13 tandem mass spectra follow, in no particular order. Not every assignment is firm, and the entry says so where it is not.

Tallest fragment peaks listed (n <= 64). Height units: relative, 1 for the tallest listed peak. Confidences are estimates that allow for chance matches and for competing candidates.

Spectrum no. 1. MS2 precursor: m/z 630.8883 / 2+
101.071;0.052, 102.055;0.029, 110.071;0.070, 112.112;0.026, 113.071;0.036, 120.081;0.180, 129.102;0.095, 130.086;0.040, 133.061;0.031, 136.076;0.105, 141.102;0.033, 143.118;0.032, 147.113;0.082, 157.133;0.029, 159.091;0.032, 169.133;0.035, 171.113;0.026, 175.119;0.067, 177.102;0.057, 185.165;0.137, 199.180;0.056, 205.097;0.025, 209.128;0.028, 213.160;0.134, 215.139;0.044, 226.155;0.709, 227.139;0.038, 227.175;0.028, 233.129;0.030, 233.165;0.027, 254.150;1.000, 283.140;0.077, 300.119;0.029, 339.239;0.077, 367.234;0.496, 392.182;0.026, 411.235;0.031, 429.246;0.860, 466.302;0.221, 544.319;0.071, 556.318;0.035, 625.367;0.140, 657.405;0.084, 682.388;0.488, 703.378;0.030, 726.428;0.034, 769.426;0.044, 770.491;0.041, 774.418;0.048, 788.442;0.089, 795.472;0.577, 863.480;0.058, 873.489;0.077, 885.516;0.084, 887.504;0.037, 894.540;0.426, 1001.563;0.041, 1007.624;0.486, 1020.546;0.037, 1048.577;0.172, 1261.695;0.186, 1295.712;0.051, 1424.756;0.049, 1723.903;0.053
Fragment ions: 101.071: Imm-Q | 113.071: a1 | 129.102: y1-H2O | 130.086: y1-NH3 | 143.118: int. IG-CO | 147.113: y1 | 171.113: int. IG | 185.165: int. LV-CO | 199.180: int. IL-CO | 213.160: int. LV | 226.155: a2 | 227.175: int. IL | 254.150: b2 | 283.140: int. PGQ | 339.239: a3 | 367.234: b3 | 411.235: y4-H2O | 429.246: y4 | 466.302: b4 | 625.367: y6 | 682.388: y7 | 795.472: y8 | 894.540: y9 | 1007.624: y10
Peptide matches:
* (+26)-NILVIGPVPGQK (very likely)
PTMs: an acetaldehyde adduct on the N-terminus
Intensity explained: 74%
Neutral mass: 1259.762 Da
Order not fixed by the main ion series: N1-I2, P7-V8, P9-Q11

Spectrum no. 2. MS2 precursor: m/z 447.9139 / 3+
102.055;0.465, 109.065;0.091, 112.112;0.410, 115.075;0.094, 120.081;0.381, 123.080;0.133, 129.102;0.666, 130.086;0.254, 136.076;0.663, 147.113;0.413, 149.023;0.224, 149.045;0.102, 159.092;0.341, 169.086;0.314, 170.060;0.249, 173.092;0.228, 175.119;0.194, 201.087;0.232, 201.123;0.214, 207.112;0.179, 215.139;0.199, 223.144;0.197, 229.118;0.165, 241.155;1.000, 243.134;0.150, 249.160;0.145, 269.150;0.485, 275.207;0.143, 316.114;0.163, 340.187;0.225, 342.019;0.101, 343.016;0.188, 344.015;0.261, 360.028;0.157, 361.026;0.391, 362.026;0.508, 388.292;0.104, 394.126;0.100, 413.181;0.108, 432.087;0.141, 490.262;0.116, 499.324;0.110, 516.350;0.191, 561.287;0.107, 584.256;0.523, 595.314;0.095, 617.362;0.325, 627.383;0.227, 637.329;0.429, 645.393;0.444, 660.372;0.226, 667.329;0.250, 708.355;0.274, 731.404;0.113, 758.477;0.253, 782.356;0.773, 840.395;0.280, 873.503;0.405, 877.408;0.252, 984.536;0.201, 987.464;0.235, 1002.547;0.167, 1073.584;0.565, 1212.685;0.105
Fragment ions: 102.055: Imm-E | 129.102: y1-H2O | 130.086: y1-NH3 | 147.113: y1 | 241.155: a2 | 269.150: b2 | 275.207: y2 | 316.114: int. AED | 340.187: b3 | 388.292: y3 | 499.324: y4-NH3 | 516.350: y4 | 584.256: b5 | 627.383: y5-H2O | 645.393: y5 | 758.477: y6 | 873.503: y7 | 984.536: y8-H2O | 1002.547: y8 | 1073.584: y9
Peptide matches:
* (+26)-ELAEDIEQLKK (very likely)
PTMs: an acetaldehyde adduct on the N-terminus
Intensity explained: 40%
Neutral mass: 1340.720 Da
Order not fixed by the main ion series: E1-L2

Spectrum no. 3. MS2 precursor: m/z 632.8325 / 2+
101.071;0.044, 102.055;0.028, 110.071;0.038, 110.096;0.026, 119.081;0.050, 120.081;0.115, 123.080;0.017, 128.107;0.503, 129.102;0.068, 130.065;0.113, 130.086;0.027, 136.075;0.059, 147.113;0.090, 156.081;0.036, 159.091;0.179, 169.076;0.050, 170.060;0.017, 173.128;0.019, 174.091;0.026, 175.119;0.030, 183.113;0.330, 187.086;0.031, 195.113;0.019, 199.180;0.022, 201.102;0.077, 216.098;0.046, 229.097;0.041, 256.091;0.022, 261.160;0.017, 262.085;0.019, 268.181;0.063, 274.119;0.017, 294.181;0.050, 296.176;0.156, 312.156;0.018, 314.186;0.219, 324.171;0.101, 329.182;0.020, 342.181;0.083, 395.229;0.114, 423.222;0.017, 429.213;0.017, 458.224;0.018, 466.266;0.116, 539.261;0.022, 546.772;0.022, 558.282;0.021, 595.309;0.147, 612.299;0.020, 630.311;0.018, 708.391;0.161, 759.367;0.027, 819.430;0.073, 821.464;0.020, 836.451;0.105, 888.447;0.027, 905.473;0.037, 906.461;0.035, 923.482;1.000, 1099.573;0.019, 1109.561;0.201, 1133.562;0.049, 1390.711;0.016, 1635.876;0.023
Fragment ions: 101.071: Imm-Q | 102.055: Imm-E | 120.081: Imm-F | 128.107: a1 | 129.102: y1-H2O | 130.086: y1-NH3 | 147.113: y1 | 159.091: Imm-W | 216.098: int. SQ | 274.119: int. WS | 294.181: y2 | 314.186: a2 | 324.171: b2-H2O | 329.182: int. SQI | 342.181: b2 | 395.229: y3 | 429.213: b3 | 458.224: int. SQIE | 466.266: y4 | 539.261: b4-H2O | 546.772: y9-NH3^2+ | 595.309: y5 | 708.391: y6 | 819.430: y7-NH3 | 836.451: y7 | 905.473: y8-H2O | 906.461: y8-NH3 | 923.482: y8 | 1109.561: y9
Peptide matches:
* (ac)-LWSQIEATFK (likely)
Neutral mass: 1263.650 Da

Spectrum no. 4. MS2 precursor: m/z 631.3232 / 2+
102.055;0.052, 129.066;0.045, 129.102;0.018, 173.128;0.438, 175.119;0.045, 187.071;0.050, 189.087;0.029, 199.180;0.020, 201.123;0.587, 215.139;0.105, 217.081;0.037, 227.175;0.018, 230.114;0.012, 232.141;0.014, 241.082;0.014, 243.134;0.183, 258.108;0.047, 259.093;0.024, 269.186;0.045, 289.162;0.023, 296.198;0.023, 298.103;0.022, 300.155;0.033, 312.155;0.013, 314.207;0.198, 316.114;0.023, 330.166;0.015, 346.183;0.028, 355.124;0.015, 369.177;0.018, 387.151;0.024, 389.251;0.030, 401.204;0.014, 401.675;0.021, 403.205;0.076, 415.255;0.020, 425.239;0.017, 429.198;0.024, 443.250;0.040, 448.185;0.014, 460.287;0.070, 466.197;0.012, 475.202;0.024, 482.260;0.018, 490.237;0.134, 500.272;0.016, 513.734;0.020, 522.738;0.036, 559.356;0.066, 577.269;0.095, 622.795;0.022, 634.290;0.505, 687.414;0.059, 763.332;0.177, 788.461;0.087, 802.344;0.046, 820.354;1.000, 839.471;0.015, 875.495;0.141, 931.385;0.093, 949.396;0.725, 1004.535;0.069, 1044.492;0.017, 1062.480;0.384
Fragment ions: -
Peptide matches: not identified
Neutral mass: 1260.632 Da

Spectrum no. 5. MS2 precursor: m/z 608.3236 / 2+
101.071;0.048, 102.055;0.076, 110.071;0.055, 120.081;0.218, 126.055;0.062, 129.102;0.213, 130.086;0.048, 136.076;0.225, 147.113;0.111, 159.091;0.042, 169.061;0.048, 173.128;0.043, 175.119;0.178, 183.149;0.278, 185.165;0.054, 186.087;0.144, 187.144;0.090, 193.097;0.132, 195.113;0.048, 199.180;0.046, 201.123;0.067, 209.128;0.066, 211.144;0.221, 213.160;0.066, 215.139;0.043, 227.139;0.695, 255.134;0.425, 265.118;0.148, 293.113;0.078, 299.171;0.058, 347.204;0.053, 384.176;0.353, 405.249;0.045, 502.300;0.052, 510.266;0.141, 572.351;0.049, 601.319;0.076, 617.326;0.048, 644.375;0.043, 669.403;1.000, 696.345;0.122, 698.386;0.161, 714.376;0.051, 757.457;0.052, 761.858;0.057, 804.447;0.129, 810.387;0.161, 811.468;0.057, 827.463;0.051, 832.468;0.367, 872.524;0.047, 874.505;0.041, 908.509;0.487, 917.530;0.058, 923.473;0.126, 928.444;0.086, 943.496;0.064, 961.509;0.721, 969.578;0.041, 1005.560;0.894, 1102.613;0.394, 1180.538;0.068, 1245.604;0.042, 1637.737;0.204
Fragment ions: 101.071: Imm-Q | 102.055: Imm-E | 136.076: Imm-Y | 175.119: y1 | 185.165: int. VL-CO | 186.087: int. GQ | 213.160: int. VL | 227.139: a2 | 255.134: b2 | 265.118: int. EY-CO | 293.113: int. EY | 384.176: b3 | 572.351: y5 | 669.403: y6 | 832.468: y7 | 928.444: b8 | 943.496: y8-H2O | 961.509: y8
Peptide matches:
* (+26)-EVEYPGQVLR (very likely)
PTMs: an acetaldehyde adduct on the N-terminus
Intensity explained: 46%
Neutral mass: 1214.633 Da
Order not fixed by the main ion series: E1-V2, G6-V8

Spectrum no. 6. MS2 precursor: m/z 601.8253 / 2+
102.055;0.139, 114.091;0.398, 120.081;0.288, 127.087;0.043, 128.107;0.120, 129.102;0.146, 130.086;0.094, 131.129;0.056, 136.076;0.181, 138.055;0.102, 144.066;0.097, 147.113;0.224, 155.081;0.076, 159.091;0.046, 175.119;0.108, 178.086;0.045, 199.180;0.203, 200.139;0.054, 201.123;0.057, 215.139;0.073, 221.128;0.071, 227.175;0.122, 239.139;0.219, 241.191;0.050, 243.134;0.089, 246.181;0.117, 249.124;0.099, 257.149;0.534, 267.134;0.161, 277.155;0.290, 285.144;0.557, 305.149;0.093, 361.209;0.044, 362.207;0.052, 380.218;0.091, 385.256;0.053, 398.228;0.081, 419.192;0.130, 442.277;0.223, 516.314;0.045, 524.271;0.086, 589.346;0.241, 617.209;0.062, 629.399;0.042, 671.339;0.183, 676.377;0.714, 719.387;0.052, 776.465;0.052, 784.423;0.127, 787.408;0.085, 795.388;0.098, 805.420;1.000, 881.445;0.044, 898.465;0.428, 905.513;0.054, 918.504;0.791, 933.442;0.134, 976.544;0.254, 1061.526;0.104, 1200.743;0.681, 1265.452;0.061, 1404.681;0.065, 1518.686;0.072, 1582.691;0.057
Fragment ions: 102.055: Imm-E | 120.081: Imm-F | 127.087: int. GP-CO | 144.066: a1 | 155.081: int. GP | 175.119: y1 | 199.180: int. LL-CO | 215.139: int. LE-CO | 227.175: int. LL | 243.134: int. LE | 257.149: a2 | 267.134: b2-H2O | 285.144: b2 | 380.218: b3-H2O | 385.256: y3 | 398.228: b3 | 442.277: y4 | 589.346: y5 | 676.377: y6 | 787.408: y7-H2O | 805.420: y7 | 918.504: y8
Peptide matches:
* (ac)-ELLESFGPLR (toss-up)
Neutral mass: 1201.636 Da

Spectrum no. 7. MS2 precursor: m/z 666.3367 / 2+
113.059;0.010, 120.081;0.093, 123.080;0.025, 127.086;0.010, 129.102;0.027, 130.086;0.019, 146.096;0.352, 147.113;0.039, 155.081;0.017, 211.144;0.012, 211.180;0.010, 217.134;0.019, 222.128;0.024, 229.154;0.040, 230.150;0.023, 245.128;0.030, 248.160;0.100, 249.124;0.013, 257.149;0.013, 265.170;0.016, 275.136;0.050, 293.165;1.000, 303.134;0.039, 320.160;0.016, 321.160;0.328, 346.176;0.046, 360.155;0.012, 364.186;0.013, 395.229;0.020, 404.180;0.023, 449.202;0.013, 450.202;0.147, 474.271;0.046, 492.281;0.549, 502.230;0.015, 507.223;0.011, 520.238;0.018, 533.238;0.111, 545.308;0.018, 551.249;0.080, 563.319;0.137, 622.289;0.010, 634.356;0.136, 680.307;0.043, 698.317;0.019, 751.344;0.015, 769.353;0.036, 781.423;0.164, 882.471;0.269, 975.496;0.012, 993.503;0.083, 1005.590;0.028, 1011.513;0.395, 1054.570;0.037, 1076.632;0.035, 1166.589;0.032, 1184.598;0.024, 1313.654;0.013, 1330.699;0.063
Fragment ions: 120.081: Imm-F | 129.102: y1-H2O | 130.086: y1-NH3 | 146.096: a1 | 147.113: y1 | 217.134: int. PF-CO | 230.150: y2-H2O | 245.128: int. PF | 248.160: y2 | 249.124: int. TF | 293.165: a2 | 320.160: int. TFA | 321.160: b2 | 346.176: int. PFT | 395.229: y3 | 449.202: int. ETFA | 450.202: b3 | 474.271: y4-H2O | 492.281: y4 | 533.238: b4-H2O | 545.308: y5-H2O | 551.249: b4 | 563.319: y5 | 634.356: y6 | 680.307: b5-H2O | 698.317: b5 | 751.344: b6-H2O | 769.353: b6 | 781.423: y7 | 882.471: y8 | 993.503: y9-H2O | 1011.513: y9
Peptide matches:
* (+26)-FFETFAAPFTK (long shot)
Neutral mass: 1330.659 Da

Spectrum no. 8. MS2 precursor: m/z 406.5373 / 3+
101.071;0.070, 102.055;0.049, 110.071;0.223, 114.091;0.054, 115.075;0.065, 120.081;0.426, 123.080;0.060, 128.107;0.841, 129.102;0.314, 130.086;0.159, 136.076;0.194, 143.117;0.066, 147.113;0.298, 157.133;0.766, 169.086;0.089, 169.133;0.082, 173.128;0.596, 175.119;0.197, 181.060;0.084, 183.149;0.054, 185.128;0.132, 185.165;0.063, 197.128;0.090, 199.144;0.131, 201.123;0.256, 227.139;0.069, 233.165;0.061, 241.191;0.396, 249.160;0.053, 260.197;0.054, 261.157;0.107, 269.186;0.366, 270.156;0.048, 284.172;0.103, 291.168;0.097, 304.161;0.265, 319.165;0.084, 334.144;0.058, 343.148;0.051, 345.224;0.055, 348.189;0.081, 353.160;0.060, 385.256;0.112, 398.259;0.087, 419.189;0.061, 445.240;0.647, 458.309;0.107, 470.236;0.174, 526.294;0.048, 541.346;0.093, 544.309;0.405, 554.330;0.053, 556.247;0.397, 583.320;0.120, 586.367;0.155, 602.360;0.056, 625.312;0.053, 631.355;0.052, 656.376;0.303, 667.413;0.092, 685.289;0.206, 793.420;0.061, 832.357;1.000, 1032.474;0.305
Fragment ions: 102.055: Imm-E | 110.071: Imm-H | 120.081: Imm-F | 157.133: a2 | 175.119: y1 | 185.128: b2 | 304.161: y2 | 334.144: y5-H2O^2+ | 343.148: y5^2+ | 348.189: int. SIF | 419.189: y3 | 556.247: y4 | 685.289: y5 | 832.357: y6 | 1032.474: y8
Peptide matches:
* AISIFEHDER selected as M+1 (near certain)
PTMs: none
Elemental formula: C53H81N15O18
Intensity explained: 35%
Neutral mass: 1216.590 Da (M+1 peak)
Order not fixed by the main ion series: A1-I2, S3-I4

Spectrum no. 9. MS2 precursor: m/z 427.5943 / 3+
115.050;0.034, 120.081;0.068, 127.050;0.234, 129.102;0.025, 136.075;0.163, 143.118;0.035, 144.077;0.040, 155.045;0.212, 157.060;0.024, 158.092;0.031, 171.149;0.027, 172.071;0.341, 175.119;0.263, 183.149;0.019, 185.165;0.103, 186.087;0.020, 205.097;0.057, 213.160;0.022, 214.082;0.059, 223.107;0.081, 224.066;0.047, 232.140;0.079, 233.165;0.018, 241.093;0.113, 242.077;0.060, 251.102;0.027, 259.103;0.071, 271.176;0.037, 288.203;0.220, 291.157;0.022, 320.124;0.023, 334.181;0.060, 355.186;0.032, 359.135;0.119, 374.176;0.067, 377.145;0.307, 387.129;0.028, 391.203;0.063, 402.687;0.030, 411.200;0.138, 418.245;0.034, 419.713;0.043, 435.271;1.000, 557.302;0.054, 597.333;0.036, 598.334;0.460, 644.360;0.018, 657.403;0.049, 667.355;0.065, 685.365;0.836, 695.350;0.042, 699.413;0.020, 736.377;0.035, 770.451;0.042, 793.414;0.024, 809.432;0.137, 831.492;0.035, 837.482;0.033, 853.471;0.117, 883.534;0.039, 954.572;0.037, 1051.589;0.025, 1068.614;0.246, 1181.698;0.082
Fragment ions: 158.092: y1-NH3 | 175.119: y1 | 185.165: a2 | 213.160: b2 | 232.140: y2 | 557.302: y5 | 699.413: y6 | 770.451: y7 | 883.534: y8 | 954.572: y9 | 1051.589: y10-NH3 | 1068.614: y10 | 1181.698: y11
Peptide matches:
* VINALAK(me)PIDGR (very likely)
PTMs: methylation on K7
Elemental formula: C57H101N17O16
Intensity explained: 15%
Neutral mass: 1279.761 Da
Order not fixed by the main ion series: P8-D10

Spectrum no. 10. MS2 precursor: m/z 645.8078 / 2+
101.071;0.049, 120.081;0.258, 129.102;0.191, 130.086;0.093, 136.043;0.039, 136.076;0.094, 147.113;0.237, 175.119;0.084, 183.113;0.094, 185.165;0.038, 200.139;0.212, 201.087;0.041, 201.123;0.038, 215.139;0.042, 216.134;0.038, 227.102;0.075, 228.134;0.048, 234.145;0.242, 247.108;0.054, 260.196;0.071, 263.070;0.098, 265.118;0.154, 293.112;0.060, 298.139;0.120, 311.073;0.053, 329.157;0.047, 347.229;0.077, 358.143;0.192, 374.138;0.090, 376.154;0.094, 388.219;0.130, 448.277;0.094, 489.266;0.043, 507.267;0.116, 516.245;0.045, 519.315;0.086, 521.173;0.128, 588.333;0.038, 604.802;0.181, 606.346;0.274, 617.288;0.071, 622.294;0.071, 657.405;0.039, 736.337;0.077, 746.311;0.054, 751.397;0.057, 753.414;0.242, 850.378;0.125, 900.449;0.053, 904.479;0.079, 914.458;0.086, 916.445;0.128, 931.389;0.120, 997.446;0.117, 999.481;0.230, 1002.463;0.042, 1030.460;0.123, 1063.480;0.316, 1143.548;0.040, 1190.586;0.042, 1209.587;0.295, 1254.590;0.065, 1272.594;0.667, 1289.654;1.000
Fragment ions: 101.071: a1 | 120.081: Imm-F | 129.102: y1-H2O | 130.086: y1-NH3 | 147.113: y1 | 200.139: a2 | 216.134: y2-H2O | 228.134: b2 | 234.145: y2 | 347.229: y3 | 358.143: b3-NH3 | 448.277: y4 | 519.315: y5 | 521.173: b4-NH3 | 588.333: y6-H2O | 606.346: y6 | 753.414: y7 | 916.445: y8 | 999.481: y9-CH4SO | 1063.480: y9
Peptide matches:
* QVM(ox)M(diox)FSATLSK (very likely)
PTMs: oxidation on M3 and dioxidation on M4
Elemental formula: C54H91N13O19S2
Intensity explained: 38%
Neutral mass: 1289.601 Da
Order not fixed by the main ion series: Q1-V2

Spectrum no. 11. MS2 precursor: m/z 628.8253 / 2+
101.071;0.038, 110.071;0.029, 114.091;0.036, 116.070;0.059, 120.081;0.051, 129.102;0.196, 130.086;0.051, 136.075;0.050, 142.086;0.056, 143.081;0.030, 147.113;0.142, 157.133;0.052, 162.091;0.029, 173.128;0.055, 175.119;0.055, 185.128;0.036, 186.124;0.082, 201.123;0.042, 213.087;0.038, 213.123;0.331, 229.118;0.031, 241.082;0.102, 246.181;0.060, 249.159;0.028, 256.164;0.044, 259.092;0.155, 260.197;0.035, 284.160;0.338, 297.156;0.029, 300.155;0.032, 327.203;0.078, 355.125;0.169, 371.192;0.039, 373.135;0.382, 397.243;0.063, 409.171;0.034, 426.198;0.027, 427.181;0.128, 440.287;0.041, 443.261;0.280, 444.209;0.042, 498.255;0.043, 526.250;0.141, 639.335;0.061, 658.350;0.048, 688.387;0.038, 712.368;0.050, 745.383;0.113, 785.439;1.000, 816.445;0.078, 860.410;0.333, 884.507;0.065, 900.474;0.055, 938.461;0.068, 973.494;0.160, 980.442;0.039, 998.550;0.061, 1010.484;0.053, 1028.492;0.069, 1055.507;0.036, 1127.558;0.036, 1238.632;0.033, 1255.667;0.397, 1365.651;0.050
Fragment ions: 116.070: a1 | 129.102: y1-H2O | 130.086: y1-NH3 | 147.113: y1 | 241.082: b2-H2O | 259.092: b2 | 260.197: y2 | 300.155: int. EAV | 355.125: b3-H2O | 373.135: b3 | 426.198: int. DNVP | 427.181: int. PEEA | 526.250: int. PEEAV | 639.335: int. PEEAVI | 688.387: y6 | 785.439: y7 | 884.507: y8 | 998.550: y9
Peptide matches:
* (ac)-TDNVPEEAVIK (likely)
Neutral mass: 1255.636 Da

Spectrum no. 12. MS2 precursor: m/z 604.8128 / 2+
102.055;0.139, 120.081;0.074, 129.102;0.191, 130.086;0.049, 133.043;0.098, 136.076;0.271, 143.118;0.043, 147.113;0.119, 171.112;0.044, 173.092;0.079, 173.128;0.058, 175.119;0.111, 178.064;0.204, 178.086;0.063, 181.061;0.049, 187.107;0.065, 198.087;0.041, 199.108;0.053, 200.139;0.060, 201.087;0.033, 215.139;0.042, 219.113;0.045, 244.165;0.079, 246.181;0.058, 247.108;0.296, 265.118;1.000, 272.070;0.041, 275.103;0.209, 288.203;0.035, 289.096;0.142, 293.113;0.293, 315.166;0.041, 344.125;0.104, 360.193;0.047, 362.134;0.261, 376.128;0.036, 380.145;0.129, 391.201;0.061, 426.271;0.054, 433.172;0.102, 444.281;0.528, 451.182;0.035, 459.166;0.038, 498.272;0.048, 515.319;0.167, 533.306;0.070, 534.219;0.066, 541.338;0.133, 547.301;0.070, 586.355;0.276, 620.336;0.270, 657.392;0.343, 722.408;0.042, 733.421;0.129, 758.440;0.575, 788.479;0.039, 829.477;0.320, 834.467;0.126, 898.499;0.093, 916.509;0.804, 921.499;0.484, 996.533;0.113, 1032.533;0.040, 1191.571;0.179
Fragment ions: 102.055: a1 | 129.102: y1-H2O | 130.086: y1-NH3 | 136.076: Imm-Y | 147.113: y1 | 171.112: int. PT-CO | 173.092: int. AT | 199.108: int. PT | 246.181: y2 | 265.118: a2 | 275.103: b2-H2O | 293.113: b2 | 315.166: int. ATAA | 362.134: b3-H2O | 380.145: b3 | 426.271: y4-H2O | 433.172: b4-H2O | 444.281: y4 | 451.182: b4 | 515.319: y5 | 534.219: b5-H2O | 586.355: y6 | 657.392: y7 | 758.440: y8 | 829.477: y9 | 898.499: y10-H2O | 916.509: y10
Peptide matches:
* (ac)-SYSATAAAPTVK (likely)
Neutral mass: 1207.611 Da

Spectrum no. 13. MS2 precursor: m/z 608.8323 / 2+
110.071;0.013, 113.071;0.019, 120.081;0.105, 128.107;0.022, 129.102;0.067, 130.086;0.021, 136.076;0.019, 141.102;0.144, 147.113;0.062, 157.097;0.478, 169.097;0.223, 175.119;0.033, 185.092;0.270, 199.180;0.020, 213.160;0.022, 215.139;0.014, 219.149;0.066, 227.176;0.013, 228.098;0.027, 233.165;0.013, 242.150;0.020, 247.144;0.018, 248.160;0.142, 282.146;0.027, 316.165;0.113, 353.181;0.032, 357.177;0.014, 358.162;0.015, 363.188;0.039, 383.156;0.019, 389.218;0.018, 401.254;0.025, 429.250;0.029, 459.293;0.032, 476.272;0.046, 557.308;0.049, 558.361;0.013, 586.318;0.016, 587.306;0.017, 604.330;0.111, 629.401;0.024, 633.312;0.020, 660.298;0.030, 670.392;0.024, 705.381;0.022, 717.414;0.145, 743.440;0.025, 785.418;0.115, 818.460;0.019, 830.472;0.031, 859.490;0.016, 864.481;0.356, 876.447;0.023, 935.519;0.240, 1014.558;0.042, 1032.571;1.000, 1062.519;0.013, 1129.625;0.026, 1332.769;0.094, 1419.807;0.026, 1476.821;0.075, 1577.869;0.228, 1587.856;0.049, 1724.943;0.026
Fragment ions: 120.081: Imm-F | 129.102: y1-H2O | 130.086: y1-NH3 | 141.102: int. AP-CO | 147.113: y1 | 157.097: a2 | 169.097: int. AP | 185.092: b2 | 242.150: int. IQ | 248.160: y2 | 282.146: b3 | 316.165: int. PAF | 353.181: b4 | 357.177: int. QLD | 363.188: y3 | 389.218: int. FIQ | 429.250: int. PAFI | 476.272: y4 | 557.308: int. PAFIQ | 586.318: y5-H2O | 587.306: y5-NH3 | 604.330: y5 | 670.392: int. PAFIQL | 717.414: y6 | 864.481: y7 | 935.519: y8 | 1014.558: y9-H2O | 1032.571: y9
Peptide matches:
* (+26)-SAPAFIQLDTK (likely)
Neutral mass: 1215.650 Da

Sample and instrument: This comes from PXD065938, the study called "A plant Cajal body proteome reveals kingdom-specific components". Sample from Nicotiana benthamiana. The study isolates plant Cajal bodies from Nicotiana benthamiana leaves by fluorescence-activated nuclei and particle sorting of coilin-GFP-labelled particles and profiles them by label-free proteomics against nuclear input and negative-control samples. TurboID proximity labelling with Cajal body proteins as baits, against free TurboID, complements the isolated proteome. The deposited runs are search-engine peak list partitions, each pooling spectra from all samples of one experiment. Digestion protease: trypsin. Fragment m/z values are singly charged equivalents where a charge could be assigned, and as recorded otherwise.